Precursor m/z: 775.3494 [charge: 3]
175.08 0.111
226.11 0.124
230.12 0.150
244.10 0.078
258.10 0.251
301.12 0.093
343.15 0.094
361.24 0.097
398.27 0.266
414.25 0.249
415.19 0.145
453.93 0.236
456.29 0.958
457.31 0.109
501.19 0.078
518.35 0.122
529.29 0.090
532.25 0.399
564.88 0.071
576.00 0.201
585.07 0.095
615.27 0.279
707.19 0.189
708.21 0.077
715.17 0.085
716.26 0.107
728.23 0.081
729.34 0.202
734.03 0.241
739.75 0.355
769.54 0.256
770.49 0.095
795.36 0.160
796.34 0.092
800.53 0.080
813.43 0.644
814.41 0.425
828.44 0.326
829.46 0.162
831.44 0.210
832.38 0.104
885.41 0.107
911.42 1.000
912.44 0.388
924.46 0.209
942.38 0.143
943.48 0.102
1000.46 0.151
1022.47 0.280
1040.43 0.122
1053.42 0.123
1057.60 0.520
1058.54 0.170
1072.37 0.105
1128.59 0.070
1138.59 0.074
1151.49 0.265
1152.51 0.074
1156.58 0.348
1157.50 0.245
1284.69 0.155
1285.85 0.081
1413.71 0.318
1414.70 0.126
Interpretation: DKVASGGGGVGDGVQEPTT[+79.9663]GNWR (medium, 70%); else DKVASGGGGVGDGVQEPT[+79.9663]TGNWR (very low, 30%)
Positional isomers that this scan does not fully resolve.
Ion assignments (top candidate): {"175.08": "y1", "361.24": "y2", "532.25": "y4", "911.42": "y7", "456.29": "y7²⁺", "1040.43": "y8", "244.10": "b2", "343.15": "b3", "414.25": "b4", "729.34": "b9", "828.44": "b10", "885.41": "b11", "1000.46": "b12", "1057.60": "b13", "529.29": "b13²⁺", "1156.58": "b14", "1284.69": "b15", "1413.71": "b16", "813.43": "y7-H3PO4", "1022.47": "y8-H2O", "1151.49": "y9-NH3", "226.11": "b2-H2O", "1138.59": "b14-H2O", "800.53": "a10", "1128.59": "a14", "615.27": "b7 or y5-H3PO4", "942.38": "y8-H3PO4 or y20-H3PO4²⁺", "769.54": "prec-H2O³⁺", "829.46": "b10+i", "1058.54": "b13+i", "1152.51": "y9-NH3+i", "1157.50": "b14+i", "1285.85": "b15+i", "1414.70": "b16+i"}

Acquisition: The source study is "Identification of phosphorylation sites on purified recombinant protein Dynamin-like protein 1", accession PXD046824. The biological material was derived from Homo sapiens. The sample: material: purified recombinant Drp1 protein; extract: in-gel trypsin digest. Acquired on Orbitrap Fusion. The fragment scans are low resolution (about ±0.5 m/z).